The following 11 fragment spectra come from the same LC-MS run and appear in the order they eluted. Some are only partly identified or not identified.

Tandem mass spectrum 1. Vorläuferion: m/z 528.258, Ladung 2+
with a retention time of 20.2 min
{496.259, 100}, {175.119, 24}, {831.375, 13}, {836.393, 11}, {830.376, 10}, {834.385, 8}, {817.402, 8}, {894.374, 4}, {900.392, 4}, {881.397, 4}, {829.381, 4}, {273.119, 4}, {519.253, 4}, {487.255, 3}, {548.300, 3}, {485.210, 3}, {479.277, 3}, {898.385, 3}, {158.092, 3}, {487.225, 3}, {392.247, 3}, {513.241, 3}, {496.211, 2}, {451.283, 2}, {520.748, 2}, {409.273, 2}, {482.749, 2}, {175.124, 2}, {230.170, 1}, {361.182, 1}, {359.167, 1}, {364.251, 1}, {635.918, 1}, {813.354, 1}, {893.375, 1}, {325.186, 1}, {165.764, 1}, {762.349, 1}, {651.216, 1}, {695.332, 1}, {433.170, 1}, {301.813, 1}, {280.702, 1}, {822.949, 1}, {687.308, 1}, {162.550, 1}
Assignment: [TMTpro]-SSS[Dehydrated]M[Oxidation]ADR
Conf.: very likely
Explained intensity: 64% | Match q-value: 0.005 | Protein: BAG family molecular chaperone regulator 2 (BAG2, O95816) | Residues: 18-24 | Precursor neutral mass: 1054.501 Da | Residues the ladder does not order: A5-D6
Annotated peaks: y1 at 175.12, y3 at 361.18, b1 at 392.25, b2 at 479.28, b3 at 548.30, b4 at 695.33, b6 at 881.40, y1-NH3 at 158.09, y2-NH3 at 273.12, y5-CH4SO at 513.24, b6-CH4SO at 817.40, a1 at 364.25, a2 at 451.28, precursor-CH4SO++ at 496.26, precursor-H2O++ at 519.25

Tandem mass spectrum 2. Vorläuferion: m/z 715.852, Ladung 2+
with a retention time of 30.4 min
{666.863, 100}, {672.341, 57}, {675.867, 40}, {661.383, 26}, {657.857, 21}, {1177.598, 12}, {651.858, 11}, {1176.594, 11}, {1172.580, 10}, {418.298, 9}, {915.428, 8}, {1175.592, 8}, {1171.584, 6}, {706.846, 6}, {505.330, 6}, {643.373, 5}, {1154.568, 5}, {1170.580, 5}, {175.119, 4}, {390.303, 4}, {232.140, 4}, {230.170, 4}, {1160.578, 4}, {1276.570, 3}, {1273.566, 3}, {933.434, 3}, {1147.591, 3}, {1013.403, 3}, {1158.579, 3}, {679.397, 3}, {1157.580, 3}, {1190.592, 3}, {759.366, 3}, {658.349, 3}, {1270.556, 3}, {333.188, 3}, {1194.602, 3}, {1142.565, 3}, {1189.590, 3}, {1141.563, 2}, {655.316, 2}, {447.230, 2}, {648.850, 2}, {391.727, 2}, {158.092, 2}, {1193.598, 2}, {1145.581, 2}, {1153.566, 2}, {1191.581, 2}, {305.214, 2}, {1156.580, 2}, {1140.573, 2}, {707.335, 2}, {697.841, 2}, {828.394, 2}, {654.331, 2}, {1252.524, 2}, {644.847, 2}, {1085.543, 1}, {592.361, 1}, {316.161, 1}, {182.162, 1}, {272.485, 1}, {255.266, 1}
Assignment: [TMTpro]-ISSS[Phospho]PQNTGR
Conf.: near certain
Explained intensity: 54% | Protein: Ataxin-1 (ATXN1, P54253) | Residues: 250-259 | Precursor neutral mass: 1429.689 Da | Termini: one end was not made by the enzyme | Residues the ladder does not order: P5-Q6
Annotated peaks: y1 at 175.12, y2 at 232.14, y3 at 333.19, y4 at 447.23, y6 at 672.34, y9 at 1013.40, b1 at 418.30, b2 at 505.33, b3 at 592.36, b4 at 759.37, y1-NH3 at 158.09, y3-NH3 at 316.16, y6-H2O at 654.33, y6-NH3 at 655.32, y8-H3PO4 at 828.39, y9-H3PO4 at 915.43, b4-H3PO4 at 661.38, a1 at 390.30, precursor-H3PO4++ at 666.86, precursor-H2O++ at 706.85, precursor-NH3++ at 707.34, whole tag at 305.21

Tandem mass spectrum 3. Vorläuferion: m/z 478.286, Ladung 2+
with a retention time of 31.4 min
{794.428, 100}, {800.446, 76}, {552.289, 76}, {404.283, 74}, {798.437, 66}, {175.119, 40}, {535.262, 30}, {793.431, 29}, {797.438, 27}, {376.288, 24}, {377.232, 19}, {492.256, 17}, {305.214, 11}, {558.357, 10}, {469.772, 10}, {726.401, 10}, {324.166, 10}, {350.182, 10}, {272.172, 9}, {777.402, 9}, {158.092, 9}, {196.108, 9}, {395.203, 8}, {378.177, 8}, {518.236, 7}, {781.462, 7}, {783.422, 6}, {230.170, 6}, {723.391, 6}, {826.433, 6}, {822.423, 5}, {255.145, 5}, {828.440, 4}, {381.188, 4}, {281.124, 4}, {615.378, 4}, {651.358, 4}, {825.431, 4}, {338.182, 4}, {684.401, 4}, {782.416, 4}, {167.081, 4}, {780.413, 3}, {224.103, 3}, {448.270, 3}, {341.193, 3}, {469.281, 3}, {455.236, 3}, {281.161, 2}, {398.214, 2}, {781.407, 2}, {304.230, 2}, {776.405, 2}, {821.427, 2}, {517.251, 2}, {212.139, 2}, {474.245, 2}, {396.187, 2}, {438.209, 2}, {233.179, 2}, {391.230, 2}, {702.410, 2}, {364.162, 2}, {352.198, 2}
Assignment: [TMTpro]-VPGGS[Dehydrated]PR
Conf.: very likely
Explained intensity: 42% | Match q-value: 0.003 | Precursor neutral mass: 954.557 Da | Residues the ladder does not order: none
Annotated peaks: y1 at 175.12, y2 at 272.17, y3 at 341.19, y4 at 398.21, y5 at 455.24, y6 at 552.29, b1 at 404.28, b3 at 558.36, b4 at 615.38, b5 at 684.40, y1-NH3 at 158.09, y2-NH3 at 255.15, y3-NH3 at 324.17, y4-NH3 at 381.19, y5-NH3 at 438.21, y6-NH3 at 535.26, a1 at 376.29, precursor-H2O++ at 469.28, precursor-NH3++ at 469.77, internal GS[Dehydrated]P at 224.10, internal PGGS[Dehydrated] at 281.12, internal PGGS[Dehydrated]P at 378.18, whole tag at 305.21

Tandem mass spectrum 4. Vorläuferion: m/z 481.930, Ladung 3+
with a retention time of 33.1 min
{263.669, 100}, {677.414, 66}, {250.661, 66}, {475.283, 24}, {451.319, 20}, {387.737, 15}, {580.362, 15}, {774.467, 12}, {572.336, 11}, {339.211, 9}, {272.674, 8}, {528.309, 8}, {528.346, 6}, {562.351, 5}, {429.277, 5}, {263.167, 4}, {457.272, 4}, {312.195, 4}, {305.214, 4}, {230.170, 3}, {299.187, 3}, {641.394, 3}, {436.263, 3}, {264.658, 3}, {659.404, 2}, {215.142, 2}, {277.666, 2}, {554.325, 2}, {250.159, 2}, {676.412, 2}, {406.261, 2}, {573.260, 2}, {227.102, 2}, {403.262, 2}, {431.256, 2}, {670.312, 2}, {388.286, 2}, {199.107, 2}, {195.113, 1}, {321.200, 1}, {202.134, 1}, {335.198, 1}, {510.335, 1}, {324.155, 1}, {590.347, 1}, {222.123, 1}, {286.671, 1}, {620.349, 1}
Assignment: [TMTpro]-TS[Phospho]PPPEK[TMTpro]
Conf.: near certain
Explained intensity: 45% | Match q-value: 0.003 | Protein: Nuclear ubiquitous casein and cyclin-dependent kinase substrate 1 (NUCKS1, Q9H1E3) | Residues: 222-228 | Precursor neutral mass: 1442.768 Da | Termini: one end was not made by the enzyme | Residues the ladder does not order: none
Annotated peaks: y1 at 451.32, y2 at 580.36, y3 at 677.41, y3++ at 339.21, y4 at 774.47, y4++ at 387.74, y5++ at 436.26, b1 at 406.26, b2 at 573.26, b3 at 670.31, y2-H2O at 562.35, y3-H2O at 659.40, b2-H3PO4 at 475.28, b3-H3PO4 at 572.34, internal PP at 195.11, internal PE-CO at 199.11, internal PE at 227.10, internal PPE at 324.16, whole tag at 305.21

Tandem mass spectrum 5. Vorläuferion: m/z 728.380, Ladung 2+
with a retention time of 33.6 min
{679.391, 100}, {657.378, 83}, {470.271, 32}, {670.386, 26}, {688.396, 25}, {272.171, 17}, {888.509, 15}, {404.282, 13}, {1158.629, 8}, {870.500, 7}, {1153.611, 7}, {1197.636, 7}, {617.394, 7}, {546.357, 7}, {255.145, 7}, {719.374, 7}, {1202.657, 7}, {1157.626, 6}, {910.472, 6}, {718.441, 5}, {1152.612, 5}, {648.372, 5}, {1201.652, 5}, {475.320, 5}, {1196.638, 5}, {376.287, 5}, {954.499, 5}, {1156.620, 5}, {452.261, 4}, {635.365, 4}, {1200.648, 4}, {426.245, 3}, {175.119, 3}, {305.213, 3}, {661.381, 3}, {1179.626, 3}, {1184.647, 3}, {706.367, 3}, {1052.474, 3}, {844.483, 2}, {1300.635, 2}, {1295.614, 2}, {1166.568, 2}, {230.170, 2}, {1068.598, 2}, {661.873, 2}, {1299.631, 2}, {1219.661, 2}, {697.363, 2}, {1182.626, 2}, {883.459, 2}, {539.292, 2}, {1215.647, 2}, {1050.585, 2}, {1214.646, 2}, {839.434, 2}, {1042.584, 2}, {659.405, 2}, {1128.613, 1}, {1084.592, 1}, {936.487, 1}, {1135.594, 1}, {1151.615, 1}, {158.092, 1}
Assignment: [TMTpro]-VAAATTS[Phospho]PTPR
Conf.: near certain
Explained intensity: 48% | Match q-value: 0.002 | Protein: Zinc finger protein 652 (ZNF652, Q9Y2D9) | Residues: 198-208 | Precursor neutral mass: 1454.745 Da | Termini: one end was not made by the enzyme | Residues the ladder does not order: T6-S7, P8-T9
Annotated peaks: y1 at 175.12, y2 at 272.17, y4 at 470.27, y10 at 1052.47, b1 at 404.28, b2 at 475.32, b3 at 546.36, b4 at 617.39, b5 at 718.44, y1-NH3 at 158.09, y2-NH3 at 255.15, y4-H2O at 452.26, y5-H3PO4 at 539.29, y9-H3PO4 at 883.46, y10-H3PO4 at 954.50, b7-H3PO4 at 888.51, b9-H2O at 1166.57, a1 at 376.29, precursor-H3PO4++ at 679.39, precursor-H2O++ at 719.37, whole tag at 305.21

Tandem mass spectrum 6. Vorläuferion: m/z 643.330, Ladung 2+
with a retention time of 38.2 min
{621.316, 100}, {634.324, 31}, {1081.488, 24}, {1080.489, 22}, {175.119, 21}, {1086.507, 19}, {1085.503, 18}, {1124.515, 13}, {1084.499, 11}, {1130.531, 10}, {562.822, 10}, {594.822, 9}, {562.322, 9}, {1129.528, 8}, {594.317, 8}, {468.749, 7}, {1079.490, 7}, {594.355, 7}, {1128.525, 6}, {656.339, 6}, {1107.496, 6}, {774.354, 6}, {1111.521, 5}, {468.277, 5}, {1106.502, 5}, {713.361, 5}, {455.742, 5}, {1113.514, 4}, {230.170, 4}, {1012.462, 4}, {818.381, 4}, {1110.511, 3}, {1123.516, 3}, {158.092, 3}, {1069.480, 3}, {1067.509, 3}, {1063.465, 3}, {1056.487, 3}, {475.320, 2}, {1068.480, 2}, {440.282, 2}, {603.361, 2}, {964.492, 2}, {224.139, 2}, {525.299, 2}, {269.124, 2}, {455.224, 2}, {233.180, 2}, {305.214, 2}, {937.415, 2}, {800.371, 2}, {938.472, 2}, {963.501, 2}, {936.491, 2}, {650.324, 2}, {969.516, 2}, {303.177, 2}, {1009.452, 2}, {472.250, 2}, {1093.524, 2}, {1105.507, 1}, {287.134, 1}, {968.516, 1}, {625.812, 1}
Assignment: [TMTpro]-YGMGTS[Dehydrated]VER
Conf.: likely
Precursor neutral mass: 1284.645 Da
Annotated peaks: y1 at 175.12, y4 at 472.25, y8 at 818.38, b1 at 468.28, b2 at 525.30, b3 at 656.34, b4 at 713.36, y1-NH3 at 158.09, y2-NH3 at 287.13, y4-NH3 at 455.22, y8-H2O at 800.37, b7-H2O at 964.49, b8-H2O at 1093.52, a1 at 440.28, precursor-H2O++ at 634.32, whole tag at 305.21

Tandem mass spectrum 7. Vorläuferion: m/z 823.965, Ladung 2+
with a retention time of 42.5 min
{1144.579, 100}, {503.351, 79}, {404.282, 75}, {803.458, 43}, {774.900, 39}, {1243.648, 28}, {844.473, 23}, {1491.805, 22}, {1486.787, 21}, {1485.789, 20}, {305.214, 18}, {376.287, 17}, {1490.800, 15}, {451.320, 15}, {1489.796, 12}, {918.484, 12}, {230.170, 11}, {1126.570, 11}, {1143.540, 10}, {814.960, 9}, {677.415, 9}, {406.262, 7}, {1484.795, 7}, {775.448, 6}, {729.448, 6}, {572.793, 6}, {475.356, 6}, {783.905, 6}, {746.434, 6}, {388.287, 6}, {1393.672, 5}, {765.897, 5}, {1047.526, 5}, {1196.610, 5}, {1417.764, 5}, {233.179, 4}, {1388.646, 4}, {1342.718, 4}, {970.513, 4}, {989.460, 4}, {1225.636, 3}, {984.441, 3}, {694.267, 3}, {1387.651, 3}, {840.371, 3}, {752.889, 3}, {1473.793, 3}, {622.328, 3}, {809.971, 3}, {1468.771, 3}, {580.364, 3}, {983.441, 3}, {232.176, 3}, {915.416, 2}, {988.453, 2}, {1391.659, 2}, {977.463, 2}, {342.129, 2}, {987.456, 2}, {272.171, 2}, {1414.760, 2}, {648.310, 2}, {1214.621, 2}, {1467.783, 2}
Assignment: [TMTpro]-VVPEDGS[Dehydrated]PEK[TMTpro]
Conf.: very likely
Explained intensity: 65% | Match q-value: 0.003 | Protein: A-kinase anchor protein 17A (AKAP17A, Q02040) | Residues: 531-540 | Precursor neutral mass: 1645.915 Da | Residues the ladder does not order: none
Annotated peaks: y1 at 451.32, y2 at 580.36, y3 at 677.42, y4 at 746.43, y5 at 803.46, y6 at 918.48, y7 at 1047.53, y8 at 1144.58, y8++ at 572.79, y9 at 1243.65, y9++ at 622.33, b1 at 404.28, b2 at 503.35, b4 at 729.45, b5 at 844.47, b7 at 970.51, b9 at 1196.61, y8-H2O at 1126.57, y9-H2O at 1225.64, a1 at 376.29, a2 at 475.36, precursor-H2O++ at 814.96, internal PED at 342.13, whole tag at 305.21

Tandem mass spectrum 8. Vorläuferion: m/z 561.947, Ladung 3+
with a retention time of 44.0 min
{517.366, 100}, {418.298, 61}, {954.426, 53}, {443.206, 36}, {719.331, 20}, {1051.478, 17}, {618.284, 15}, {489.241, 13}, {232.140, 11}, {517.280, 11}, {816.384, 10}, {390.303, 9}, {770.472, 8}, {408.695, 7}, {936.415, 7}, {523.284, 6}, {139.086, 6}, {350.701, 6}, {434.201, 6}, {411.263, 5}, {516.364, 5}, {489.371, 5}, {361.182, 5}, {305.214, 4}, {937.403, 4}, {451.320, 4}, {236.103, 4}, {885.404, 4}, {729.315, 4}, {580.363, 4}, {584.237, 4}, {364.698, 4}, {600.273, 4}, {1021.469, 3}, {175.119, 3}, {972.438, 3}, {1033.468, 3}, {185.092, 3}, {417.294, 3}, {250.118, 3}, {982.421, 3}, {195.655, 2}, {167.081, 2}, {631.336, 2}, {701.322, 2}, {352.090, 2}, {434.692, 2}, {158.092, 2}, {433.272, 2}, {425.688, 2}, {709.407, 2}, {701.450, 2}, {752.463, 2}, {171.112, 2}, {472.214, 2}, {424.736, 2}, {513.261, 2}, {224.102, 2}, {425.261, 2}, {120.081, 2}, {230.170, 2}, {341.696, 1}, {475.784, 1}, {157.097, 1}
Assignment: [TMTpro]-IVPSS[Phospho]PTEQEGR
Conf.: near certain
Explained intensity: 64% | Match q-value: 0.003 | Protein: TP53-binding protein 1 (TP53BP1, Q12888) | Residues: 376-387 | Precursor neutral mass: 1682.819 Da | Termini: one end was not made by the enzyme | Residues the ladder does not order: P3-S4
Annotated peaks: y1 at 175.12, y2 at 232.14, y3 at 361.18, y4 at 489.24, y5 at 618.28, y6 at 719.33, y7 at 816.38, y7++ at 408.70, y10++ at 584.24, b1 at 418.30, b2 at 517.37, b4 at 701.45, y1-NH3 at 158.09, y4-NH3 at 472.21, y5-H2O at 600.27, y6-H2O at 701.32, y8-H3PO4 at 885.40, y8-H3PO4++ at 443.21, y9-H3PO4 at 972.44, b5-H3PO4 at 770.47, a1 at 390.30, a2 at 489.37, internal PS-CO at 157.10, internal PS-H2O at 167.08, internal PS at 185.09, internal PSS[Phospho] at 352.09, whole tag at 305.21

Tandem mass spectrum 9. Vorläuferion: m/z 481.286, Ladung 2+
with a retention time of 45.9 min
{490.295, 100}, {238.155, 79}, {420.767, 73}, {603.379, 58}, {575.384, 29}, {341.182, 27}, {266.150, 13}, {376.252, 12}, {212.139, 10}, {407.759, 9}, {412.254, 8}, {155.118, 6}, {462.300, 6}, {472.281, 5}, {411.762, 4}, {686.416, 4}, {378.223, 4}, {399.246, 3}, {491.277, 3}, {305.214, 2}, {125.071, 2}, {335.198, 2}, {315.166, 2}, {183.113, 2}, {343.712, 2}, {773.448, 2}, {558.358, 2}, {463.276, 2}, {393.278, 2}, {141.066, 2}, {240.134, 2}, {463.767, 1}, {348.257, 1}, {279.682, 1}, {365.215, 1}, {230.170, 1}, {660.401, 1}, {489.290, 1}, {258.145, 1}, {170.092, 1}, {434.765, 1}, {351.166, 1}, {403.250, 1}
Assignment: [TMTpro]-ANITS[Dehydrated]LG
Conf.: toss-up
Other contenders: [TMTpro]-ANIT[Dehydrated]SLG (long shot)
Protein: Dihydropyrimidinase-related protein 2 (DPYSL2, Q16555) | Residues: 566-572 | Precursor neutral mass: 960.557 Da
Annotated peaks (first sequence): y3 at 258.15, y5 at 472.28, b1 at 376.25, b2 at 490.30, b3 at 603.38, b5 at 773.45, y3-H2O at 240.13, y4-H2O at 341.18, b4-H2O at 686.42, a1 at 348.26, a2 at 462.30, a3 at 575.38, internal S[Dehydrated]L-CO at 155.12, internal S[Dehydrated]L at 183.11, whole tag at 305.21

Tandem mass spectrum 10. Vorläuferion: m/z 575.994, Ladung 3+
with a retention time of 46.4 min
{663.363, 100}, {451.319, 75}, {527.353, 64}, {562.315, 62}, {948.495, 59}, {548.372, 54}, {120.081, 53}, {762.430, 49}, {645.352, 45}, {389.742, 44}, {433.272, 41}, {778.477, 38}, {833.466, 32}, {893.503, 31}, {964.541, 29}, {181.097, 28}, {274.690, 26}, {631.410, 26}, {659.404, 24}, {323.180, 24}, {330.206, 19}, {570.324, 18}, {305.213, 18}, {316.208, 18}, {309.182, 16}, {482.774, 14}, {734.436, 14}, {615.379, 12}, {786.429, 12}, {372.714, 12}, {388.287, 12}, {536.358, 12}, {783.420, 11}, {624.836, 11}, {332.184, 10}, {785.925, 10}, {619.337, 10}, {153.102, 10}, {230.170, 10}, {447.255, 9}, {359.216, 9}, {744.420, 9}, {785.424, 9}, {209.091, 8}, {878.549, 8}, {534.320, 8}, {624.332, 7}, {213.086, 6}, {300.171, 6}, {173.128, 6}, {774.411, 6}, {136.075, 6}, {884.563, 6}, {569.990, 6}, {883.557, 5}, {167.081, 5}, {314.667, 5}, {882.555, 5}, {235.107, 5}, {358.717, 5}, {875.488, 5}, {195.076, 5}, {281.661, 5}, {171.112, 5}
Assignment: [TMTpro]-QETVADFT[Dehydrated]PK[TMTpro]
Conf.: very likely
Explained intensity: 69% | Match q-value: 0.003 | Protein: Pre-mRNA-processing factor 40 homolog A (PRPF40A, O75400) | Residues: 366-375 | Precursor neutral mass: 1724.960 Da | Residues the ladder does not order: none
Annotated peaks: y1 at 451.32, y2 at 548.37, y2++ at 274.69, y3 at 631.41, y3++ at 316.21, y4 at 778.48, y4++ at 389.74, y5 at 893.50, y5++ at 447.26, y6 at 964.54, y6++ at 482.77, b1 at 433.27, b2 at 562.32, b3 at 663.36, b4 at 762.43, b5 at 833.47, b6 at 948.50, y5-H2O at 875.49, b3-H2O at 645.35, b4-H2O at 744.42, a2 at 534.32, a4 at 734.44, precursor-H2O+++ at 569.99, internal T[Dehydrated]P-CO at 153.10, internal VA at 171.11, internal T[Dehydrated]P at 181.10, immonium F at 120.08, whole tag at 305.21

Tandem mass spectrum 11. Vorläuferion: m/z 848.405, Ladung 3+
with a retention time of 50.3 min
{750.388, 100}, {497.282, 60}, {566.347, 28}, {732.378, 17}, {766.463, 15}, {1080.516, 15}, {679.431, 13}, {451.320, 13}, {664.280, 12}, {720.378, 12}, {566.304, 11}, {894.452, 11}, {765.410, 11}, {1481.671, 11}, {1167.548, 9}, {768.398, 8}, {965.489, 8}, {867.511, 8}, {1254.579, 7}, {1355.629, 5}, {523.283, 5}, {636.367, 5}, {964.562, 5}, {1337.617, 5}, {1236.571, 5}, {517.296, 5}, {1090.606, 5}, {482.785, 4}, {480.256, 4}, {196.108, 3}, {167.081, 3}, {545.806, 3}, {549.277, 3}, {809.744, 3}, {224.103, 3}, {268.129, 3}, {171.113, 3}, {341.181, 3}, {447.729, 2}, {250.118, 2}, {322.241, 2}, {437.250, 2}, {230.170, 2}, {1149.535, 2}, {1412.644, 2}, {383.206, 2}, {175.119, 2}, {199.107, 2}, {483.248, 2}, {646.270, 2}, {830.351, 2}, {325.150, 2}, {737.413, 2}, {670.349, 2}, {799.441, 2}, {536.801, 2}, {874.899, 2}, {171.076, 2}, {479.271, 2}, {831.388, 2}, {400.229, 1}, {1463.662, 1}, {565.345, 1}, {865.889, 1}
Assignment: no peptide assigned
Precursor neutral mass: 2542.193 Da

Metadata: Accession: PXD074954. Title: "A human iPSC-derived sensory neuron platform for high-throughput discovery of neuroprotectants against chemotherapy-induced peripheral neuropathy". This one is from Homo sapiens. Recorded for this sample: run type: fraction series; extract: Fe-NTA phosphopeptide enrichment; fraction: 14. Peptides were generated by digestion with trypsin. For these measurements the instrument was Orbitrap Ascend and fragmentation was done by HCD.